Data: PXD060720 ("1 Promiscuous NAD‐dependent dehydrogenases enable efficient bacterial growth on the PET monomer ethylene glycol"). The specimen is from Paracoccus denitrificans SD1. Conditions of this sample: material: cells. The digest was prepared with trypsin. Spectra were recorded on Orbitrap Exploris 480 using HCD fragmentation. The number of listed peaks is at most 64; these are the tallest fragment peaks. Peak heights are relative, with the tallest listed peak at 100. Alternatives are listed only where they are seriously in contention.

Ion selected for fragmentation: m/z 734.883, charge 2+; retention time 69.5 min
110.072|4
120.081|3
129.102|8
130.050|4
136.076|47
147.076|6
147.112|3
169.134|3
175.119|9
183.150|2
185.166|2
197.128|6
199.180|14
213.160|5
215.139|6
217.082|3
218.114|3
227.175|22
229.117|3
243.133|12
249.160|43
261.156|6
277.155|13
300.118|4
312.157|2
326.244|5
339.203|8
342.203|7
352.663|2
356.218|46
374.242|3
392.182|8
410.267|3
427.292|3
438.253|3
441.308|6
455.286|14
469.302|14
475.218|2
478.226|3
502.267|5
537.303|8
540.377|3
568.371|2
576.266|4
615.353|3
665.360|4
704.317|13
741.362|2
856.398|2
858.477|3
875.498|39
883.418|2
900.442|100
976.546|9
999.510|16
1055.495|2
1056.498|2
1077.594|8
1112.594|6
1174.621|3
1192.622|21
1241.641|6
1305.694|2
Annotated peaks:
y1	147.112
y2	261.156
y3	374.242
y4	537.303
y5	665.360
y7	875.498
y7^2	438.253
y8	976.546
y9	1077.594
y10	1192.622
y11	1305.694
b2	277.155
b3	392.182
y1-H2O	129.102
y7-NH3	858.477
y10-H2O	1174.621
b4-H2O	475.218
b5-H2O	576.266
a2	249.160
int PLQ	339.203
int PLQY	502.267
int PLQYL	615.353
immonium Y	136.076
Rank 1: YLDTTPLQYLNK
Posterior probability: 0.90
Modifications: none
Elemental formula: C68H105N15O21
Theoretical neutral mass: 1467.7609 Da
Protein match: Transcriptional regulator, AraC family with amidase-like domain (Pden_1687, A1B2P0)
Location: 278-289
Species: Paracoccus denitrificans